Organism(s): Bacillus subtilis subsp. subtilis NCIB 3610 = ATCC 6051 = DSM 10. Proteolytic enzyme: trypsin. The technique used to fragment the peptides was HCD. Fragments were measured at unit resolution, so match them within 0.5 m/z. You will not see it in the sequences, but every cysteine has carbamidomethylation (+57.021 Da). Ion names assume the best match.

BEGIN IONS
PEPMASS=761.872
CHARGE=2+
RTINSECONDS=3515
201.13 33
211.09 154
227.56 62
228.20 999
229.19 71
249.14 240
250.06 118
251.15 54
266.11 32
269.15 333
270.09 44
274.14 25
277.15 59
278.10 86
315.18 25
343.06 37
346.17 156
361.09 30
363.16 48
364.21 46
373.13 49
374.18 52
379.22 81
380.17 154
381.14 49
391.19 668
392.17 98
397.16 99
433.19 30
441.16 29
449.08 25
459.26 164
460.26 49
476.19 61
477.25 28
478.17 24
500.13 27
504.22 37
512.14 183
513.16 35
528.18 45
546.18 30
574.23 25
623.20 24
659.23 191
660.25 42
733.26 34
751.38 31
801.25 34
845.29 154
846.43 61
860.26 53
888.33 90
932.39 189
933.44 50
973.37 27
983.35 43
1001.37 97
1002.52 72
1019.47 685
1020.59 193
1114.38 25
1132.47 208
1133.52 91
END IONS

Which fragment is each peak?
228.20,b2
1019.47,y8
391.19,b3
269.15,y2
1132.47,y9
1020.59,y8+i
659.23,y5
932.39,y7
512.14,y4
845.29,y6
211.09,b2-NH3
380.17,y3-NH3
397.16,y3
392.17,b3+i
1001.37,y8-H2O
1133.52,y9+i
379.22,y3-H2O
1002.52,y8-H2O+i
476.19,a4
374.18,b3-NH3
933.44,y7+i
381.14,y3-NH3+i
373.13,b3-H2O
363.16,a3
504.22,b4
513.16,y4+i
574.23,b5-NH3

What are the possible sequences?
  LNYISSWFDQHL (prob. 99%)

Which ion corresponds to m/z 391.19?
Assignment for m/z 391.19: b3, i.e. the first 3 residues (LNY), charge 1+.

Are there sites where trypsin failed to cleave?
The peptide contains none.

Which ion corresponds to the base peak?
Ion: b2. m/z: 228.20. Corresponds to the first 2 residues (LN), charge 1+.